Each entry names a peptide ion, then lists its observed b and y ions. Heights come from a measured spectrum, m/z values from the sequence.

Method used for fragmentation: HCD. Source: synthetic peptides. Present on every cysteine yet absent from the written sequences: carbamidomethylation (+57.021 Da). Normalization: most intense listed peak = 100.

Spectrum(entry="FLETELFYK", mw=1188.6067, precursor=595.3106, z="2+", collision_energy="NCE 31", msms=[(147.113, 8, "y1"), (261.160, 37, "b2"), (310.176, 22, "y2"), (390.202, 6, "b3"), (457.245, 27, "y3"), (491.250, 7, "b4"), (570.329, 14, "y4"), (620.293, 8, "b5"), (699.371, 9, "y5"), (800.419, 31, "y6"), (929.461, 100, "y7"), (1042.546, 20, "y8")])

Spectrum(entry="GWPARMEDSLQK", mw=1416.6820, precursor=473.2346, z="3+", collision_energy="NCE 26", msms=[(147.113, 3, "y1"), (244.108, 17, "b2"), (275.171, 2, "y2"), (475.287, 4, "y4"), (539.271, 4, "y9++"), (587.798, 100, "y10++")])

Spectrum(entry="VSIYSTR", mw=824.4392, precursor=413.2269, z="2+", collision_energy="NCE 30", msms=[(175.119, 9, "y1"), (187.108, 21, "b2"), (263.635, 2, "y4++"), (276.167, 3, "y2"), (320.177, 2, "y5++"), (363.199, 30, "y3"), (526.262, 100, "y4"), (639.346, 70, "y5"), (726.378, 97, "y6")])

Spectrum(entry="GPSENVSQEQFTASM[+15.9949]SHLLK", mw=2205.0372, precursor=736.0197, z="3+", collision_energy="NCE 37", msms=[(147.113, 88, "y1"), (155.081, 100, "b2"), (242.114, 48, "b3"), (260.197, 39, "y2"), (371.156, 17, "b4"), (373.281, 18, "y3"), (451.742, 12, "y8++"), (485.199, 34, "b5"), (510.340, 18, "y4"), (584.267, 61, "b6"), (597.372, 62, "y5"), (799.358, 42, "b8"), (831.439, 81, "y7"), (902.476, 98, "y8"), (928.401, 21, "b9"), (1003.524, 82, "y9"), (1150.593, 71, "y10")])

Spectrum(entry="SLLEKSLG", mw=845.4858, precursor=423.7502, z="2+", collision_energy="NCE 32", msms=[(189.123, 5, "y2"), (201.123, 100, "b2"), (276.155, 2, "y3"), (314.207, 9, "b3"), (323.692, 8, "y6++"), (386.234, 6, "b7++"), (404.250, 82, "y4"), (443.250, 5, "b4"), (533.293, 71, "y5"), (571.345, 42, "b5"), (646.377, 89, "y6"), (658.377, 13, "b6")])

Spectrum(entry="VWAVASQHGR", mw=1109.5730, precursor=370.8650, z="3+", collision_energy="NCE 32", msms=[(175.119, 9, "y1"), (185.103, 5, "y3++"), (232.140, 15, "y2"), (249.133, 2, "y4++"), (286.155, 9, "b2"), (292.649, 14, "y5++"), (328.167, 24, "y6++"), (357.192, 4, "b3"), (369.199, 27, "y3"), (377.701, 8, "y7++"), (413.220, 5, "y8++"), (497.258, 13, "y4"), (584.290, 44, "y5"), (655.327, 100, "y6"), (754.395, 22, "y7"), (825.433, 15, "y8")])

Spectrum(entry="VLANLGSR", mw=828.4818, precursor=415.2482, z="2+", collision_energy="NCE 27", msms=[(175.119, 2, "y1"), (213.160, 22, "b2"), (262.151, 1, "y2"), (284.197, 2, "b3"), (319.172, 12, "y3"), (365.714, 2, "y7++"), (432.257, 7, "y4"), (546.299, 19, "y5"), (617.337, 100, "y6"), (730.421, 19, "y7")])

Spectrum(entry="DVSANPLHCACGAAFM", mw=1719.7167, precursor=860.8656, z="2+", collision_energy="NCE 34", msms=[(150.058, 31, "y1"), (215.103, 34, "b2"), (297.127, 100, "y2"), (302.135, 16, "b3"), (373.172, 4, "b4"), (487.215, 15, "b5"), (533.243, 8, "b10++"), (641.769, 19, "b12++"), (677.287, 11, "b13++"), (697.352, 6, "b7"), (834.410, 21, "b8"), (994.441, 14, "b9"), (1024.380, 5, "y9"), (1065.478, 27, "b10"), (1225.509, 7, "b11"), (1234.517, 9, "y11"), (1282.530, 11, "b12"), (1353.567, 27, "b13"), (1424.604, 24, "b14")])

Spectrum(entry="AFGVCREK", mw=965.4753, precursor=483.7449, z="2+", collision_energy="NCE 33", msms=[(147.113, 9, "y1"), (219.113, 13, "b2"), (276.134, 12, "b3"), (296.647, 1, "y4++"), (346.181, 4, "y5++"), (374.692, 18, "y6++"), (432.257, 4, "y3"), (448.226, 31, "y7++"), (592.287, 30, "y4"), (691.356, 11, "y5"), (748.377, 100, "y6"), (820.377, 2, "b7"), (895.445, 6, "y7")])